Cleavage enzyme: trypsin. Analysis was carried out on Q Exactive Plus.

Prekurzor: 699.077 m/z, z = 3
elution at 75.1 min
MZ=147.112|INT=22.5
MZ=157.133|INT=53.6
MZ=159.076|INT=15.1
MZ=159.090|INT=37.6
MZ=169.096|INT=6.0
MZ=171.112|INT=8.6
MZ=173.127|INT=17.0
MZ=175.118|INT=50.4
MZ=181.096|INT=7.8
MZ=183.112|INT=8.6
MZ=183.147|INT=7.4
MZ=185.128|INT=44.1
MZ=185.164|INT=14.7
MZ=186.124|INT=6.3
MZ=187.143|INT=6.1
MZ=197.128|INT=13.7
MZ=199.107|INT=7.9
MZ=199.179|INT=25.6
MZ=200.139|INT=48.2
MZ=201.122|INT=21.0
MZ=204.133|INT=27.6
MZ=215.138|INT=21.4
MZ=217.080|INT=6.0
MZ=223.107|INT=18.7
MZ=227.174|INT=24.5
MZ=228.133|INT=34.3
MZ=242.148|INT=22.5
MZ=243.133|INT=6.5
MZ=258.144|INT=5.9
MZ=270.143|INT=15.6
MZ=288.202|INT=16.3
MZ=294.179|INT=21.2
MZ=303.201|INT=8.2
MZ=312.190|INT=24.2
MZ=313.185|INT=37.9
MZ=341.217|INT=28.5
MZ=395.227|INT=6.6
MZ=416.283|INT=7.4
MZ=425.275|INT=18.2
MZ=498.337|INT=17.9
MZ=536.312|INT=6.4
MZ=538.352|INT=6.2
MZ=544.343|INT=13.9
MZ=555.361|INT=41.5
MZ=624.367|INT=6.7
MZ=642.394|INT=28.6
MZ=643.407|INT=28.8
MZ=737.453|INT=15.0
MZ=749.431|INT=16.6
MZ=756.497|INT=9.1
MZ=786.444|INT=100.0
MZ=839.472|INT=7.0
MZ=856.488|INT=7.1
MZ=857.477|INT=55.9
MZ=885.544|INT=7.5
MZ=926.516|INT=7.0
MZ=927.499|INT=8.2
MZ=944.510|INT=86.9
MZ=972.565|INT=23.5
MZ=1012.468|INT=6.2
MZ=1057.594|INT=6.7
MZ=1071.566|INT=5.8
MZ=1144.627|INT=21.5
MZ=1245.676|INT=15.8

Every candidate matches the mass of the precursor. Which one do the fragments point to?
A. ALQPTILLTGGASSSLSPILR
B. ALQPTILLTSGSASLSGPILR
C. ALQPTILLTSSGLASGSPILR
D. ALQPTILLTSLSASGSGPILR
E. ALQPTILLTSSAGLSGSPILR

(D)
Matched b and y ions per candidate: 9 for A, 12 for B, 11 for C, 15 for D and 11 for E.

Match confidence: 99%
Ion assignments: 157.133 = a2, 159.076 = internal-SA, 171.112 = internal-PT-CO, 173.127 = internal-SL-CO, 175.118 = y1, 181.096 = internal-PT-H2O, 183.112 = internal-SL-H2O, 185.128 = b2, 187.143 = internal-TI-CO, 197.128 = internal-TI-H2O, 199.107 = internal-PT, 199.179 = internal-IL-CO, 201.122 = internal-SL, 215.138 = internal-TI, 227.174 = internal-IL, 242.148 = internal-LQ, 288.202 = y2, 294.179 = internal-PTI-H2O, 312.190 = internal-PTI, 313.185 = b3, 425.275 = internal-PTIL, 498.337 = y4, 555.361 = y5, 624.367 = b6, 642.394 = y6, 737.453 = b7, 786.444 = y8, 839.472 = y9-H2O, 857.477 = y9, 944.510 = y10, 1057.594 = y11, 1144.627 = y12, 1245.676 = y13